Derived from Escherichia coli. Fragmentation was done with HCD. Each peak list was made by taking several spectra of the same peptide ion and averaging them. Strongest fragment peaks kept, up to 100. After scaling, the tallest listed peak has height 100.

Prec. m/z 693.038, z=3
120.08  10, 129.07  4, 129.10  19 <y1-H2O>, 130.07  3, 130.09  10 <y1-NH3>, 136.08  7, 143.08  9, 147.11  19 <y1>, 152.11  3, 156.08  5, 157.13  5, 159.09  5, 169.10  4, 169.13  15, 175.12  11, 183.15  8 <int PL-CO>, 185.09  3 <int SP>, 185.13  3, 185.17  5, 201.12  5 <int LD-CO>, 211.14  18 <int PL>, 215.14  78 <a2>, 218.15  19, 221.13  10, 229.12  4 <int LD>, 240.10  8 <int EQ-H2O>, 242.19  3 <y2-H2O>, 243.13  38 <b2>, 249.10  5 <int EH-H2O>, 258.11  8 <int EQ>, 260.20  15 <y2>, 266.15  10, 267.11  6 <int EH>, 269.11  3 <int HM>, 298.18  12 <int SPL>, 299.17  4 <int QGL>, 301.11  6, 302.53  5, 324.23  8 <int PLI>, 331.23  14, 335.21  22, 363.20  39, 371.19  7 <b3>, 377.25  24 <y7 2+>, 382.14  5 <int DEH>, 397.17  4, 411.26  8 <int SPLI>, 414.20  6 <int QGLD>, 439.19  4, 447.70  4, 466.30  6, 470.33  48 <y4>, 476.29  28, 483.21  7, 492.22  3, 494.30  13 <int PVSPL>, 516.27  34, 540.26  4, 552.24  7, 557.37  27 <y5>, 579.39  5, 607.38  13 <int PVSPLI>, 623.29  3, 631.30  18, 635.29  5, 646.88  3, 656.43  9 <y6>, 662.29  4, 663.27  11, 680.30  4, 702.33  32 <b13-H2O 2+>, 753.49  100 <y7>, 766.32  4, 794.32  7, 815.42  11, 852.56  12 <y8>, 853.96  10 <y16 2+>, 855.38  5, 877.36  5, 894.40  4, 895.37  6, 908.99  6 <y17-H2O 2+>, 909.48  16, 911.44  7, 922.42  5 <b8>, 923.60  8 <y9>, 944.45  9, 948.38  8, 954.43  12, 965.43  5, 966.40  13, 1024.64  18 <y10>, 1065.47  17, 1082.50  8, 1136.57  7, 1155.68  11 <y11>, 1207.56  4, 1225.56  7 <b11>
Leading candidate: LEQGLDEHMTAVPVSPLIK
Assignment confidence: confident
PTMs: none | Molecular formula: C92H153N23O29S | Calculated mass: 2076.0925 Da | Share of listed intensity explained: 56% | Bond coverage: 12 of 18